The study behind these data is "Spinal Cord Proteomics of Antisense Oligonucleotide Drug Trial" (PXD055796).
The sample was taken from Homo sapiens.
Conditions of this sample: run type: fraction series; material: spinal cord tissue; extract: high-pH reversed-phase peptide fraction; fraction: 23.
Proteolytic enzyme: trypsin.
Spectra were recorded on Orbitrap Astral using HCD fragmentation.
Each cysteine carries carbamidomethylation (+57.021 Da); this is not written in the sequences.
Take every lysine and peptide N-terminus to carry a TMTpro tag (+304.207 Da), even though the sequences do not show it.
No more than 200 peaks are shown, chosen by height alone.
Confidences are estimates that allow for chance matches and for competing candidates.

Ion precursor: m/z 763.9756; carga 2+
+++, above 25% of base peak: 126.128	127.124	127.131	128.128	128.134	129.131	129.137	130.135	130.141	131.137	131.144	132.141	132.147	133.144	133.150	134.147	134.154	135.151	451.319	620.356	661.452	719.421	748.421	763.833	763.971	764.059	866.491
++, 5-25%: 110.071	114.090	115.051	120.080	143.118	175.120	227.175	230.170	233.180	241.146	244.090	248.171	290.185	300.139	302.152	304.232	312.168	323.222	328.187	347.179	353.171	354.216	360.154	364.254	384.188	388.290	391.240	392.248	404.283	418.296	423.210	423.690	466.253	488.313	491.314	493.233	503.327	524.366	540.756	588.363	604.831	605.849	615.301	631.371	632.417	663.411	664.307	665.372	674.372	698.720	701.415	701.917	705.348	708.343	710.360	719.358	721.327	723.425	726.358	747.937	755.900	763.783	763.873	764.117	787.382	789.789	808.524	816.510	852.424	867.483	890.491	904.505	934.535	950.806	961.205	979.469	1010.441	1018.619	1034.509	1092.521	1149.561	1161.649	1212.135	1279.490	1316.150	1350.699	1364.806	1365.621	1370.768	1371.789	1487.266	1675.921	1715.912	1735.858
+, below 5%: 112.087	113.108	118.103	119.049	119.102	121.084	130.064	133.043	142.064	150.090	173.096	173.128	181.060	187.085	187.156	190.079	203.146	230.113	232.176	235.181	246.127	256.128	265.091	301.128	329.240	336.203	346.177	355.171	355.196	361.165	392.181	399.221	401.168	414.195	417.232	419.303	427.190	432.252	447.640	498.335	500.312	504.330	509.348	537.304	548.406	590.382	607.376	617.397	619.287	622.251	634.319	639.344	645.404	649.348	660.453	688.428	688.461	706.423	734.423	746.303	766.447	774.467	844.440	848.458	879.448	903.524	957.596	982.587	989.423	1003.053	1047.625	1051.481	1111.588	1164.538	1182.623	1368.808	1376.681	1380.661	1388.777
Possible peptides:
#1 SVEVFPLK | confident
Modified residues: only the fixed ones; Error: +0.1 ppm; Matched intensity: 59%; Protein: Protein FAM171A1 (FAM171A1, Q5VUB5); Protein's organism: Homo sapiens; Measured neutral mass: 1525.937 Da; Residues the ladder does not order: P6-L7
Ion assignments:
| m/z | ion |
|---|---|
| 763.971 | parent²⁺ |
| 134.147 | tag reporter |
| 127.131 | tag reporter |
| 129.137 | tag reporter |
| 130.135 | tag reporter |
| 134.154 | tag reporter |
| 132.141 | tag reporter |
| 128.134 | tag reporter |
| 127.124 | tag reporter |
| 131.144 | tag reporter |
| 128.128 | tag reporter |
| 126.128 | tag reporter |
| 451.319 | y1 |
| 132.147 | tag reporter |
| 129.131 | tag reporter |
| 130.141 | tag reporter |
| 135.151 | tag reporter |
| 133.144 | tag reporter |
| 661.452 | y3 |
| 620.356 | b3 |
| 866.491 | b5 |
| 133.150 | tag reporter |
| 131.137 | tag reporter |
| 719.421 | b4 |
| 701.415 | b4-H2O |
| 808.524 | y4 |
| 328.187 | int. VEV |
| 120.080 | imm(F) |
| 491.314 | b2 |
| 392.248 | b1 |
| 364.254 | a1 |
| 1018.619 | y6-H2O |
| 121.084 | imm(F) 13C |